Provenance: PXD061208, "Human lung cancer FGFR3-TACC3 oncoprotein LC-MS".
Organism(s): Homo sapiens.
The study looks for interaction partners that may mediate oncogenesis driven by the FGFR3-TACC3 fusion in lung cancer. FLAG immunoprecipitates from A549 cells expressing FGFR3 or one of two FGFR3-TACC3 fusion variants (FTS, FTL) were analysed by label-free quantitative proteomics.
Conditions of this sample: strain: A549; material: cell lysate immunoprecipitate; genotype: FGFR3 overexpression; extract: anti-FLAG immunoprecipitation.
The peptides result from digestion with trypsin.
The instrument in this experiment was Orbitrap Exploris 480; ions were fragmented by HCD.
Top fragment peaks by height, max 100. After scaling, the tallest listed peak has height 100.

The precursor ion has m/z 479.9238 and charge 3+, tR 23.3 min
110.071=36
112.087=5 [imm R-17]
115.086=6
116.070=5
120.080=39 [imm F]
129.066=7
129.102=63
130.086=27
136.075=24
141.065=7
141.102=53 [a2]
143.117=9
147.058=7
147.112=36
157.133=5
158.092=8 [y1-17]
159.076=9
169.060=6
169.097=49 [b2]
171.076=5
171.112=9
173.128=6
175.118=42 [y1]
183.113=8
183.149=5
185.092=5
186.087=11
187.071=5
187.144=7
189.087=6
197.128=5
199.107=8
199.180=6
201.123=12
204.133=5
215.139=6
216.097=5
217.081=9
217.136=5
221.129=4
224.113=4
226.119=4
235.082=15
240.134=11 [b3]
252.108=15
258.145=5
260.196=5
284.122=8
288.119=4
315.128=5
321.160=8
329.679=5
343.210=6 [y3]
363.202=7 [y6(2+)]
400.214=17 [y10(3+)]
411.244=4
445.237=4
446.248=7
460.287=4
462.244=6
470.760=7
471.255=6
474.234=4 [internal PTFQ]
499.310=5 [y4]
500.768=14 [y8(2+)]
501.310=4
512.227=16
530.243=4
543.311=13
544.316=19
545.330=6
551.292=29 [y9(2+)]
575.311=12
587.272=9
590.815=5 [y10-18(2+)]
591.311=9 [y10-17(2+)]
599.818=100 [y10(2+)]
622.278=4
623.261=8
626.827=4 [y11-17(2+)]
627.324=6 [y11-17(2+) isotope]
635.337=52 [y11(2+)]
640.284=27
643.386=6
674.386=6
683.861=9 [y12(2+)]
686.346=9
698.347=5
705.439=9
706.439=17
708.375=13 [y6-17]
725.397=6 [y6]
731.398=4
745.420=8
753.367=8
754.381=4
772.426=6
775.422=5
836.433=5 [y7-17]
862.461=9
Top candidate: APAPTFQPERPAR, very strong
Modified residues: none; Formula: C64H100N20O18; Calculated monoisotopic mass: 1436.7524 Da; Explained intensity: 41%; Bond coverage: 9 of 12; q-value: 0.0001; Source protein: Ankyrin repeat domain-containing protein 33B (ANKRD33B, A6NCL7); Species: Homo sapiens; Stretches of unproven order: F6-Q7, P8-E9, P11-A12